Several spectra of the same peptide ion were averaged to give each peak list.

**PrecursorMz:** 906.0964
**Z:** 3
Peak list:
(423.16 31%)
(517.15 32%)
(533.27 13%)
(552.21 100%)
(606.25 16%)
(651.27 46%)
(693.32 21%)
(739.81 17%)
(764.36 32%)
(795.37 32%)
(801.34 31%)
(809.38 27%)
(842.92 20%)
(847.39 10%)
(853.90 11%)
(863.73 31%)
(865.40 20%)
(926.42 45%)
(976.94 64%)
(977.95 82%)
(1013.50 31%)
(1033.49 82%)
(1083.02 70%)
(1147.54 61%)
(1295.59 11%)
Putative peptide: AGYMEVLTFILSSHEENFDMLNR
Confidence in the match: 90%
Other candidates: none found
Matched intensity: 67%; Bond coverage: 8 of 22; Residues the ladder does not order: A1-M4, F9-L11, S12-N17, F18-D19, M20-R23
Ion assignments:
423.16: b(4)
533.27: y(4)
552.21: b(5)
651.27: b(6)
739.81: y(12)++
764.36: b(7)
795.37: y(6)
847.39: b(8)-H2O
865.40: b(8)
926.42: y(15)++
976.94: y(16)++
1033.49: y(17)++
1083.02: y(18)++
1147.54: y(19)++

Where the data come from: This one is from Zea mays. The experiment used CID for fragmentation.